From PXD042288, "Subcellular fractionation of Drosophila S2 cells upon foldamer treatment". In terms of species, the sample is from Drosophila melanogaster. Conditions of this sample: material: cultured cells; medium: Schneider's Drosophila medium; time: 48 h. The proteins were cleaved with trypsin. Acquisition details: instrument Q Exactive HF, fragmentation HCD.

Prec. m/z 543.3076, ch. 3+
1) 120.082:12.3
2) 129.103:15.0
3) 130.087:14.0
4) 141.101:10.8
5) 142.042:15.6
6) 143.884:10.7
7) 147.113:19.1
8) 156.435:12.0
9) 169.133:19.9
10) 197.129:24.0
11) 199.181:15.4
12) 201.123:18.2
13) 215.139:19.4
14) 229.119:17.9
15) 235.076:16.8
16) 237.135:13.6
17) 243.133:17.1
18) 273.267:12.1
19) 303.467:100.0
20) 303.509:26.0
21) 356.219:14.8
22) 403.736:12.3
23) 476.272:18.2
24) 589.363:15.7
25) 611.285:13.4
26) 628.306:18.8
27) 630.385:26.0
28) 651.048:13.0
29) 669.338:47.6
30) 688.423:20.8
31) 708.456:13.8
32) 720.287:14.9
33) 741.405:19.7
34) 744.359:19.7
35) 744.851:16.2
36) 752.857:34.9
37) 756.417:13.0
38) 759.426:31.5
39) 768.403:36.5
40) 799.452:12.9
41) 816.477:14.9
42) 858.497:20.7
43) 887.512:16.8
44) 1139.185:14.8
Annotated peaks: 129.103 y1-H2O; 130.087 y1-NH3; 147.113 y1; 476.272 y4; 589.363 y5; 611.285 b6-NH3; 628.306 b6; 688.423 y6; 799.452 y7-NH3; 816.477 y7; 887.512 y8
Candidate: LANQSNIAQVLSELK
Match confidence: very high, 99%
Molecular formula: C70H122N20O24
Precursor error: +4.2 ppm
Intensity explained: 20%
Backbone bonds with an ion: 7 of 14
Measured neutral mass: 1626.901 Da
Order not shown by the fragments: L1-N6, S12-L14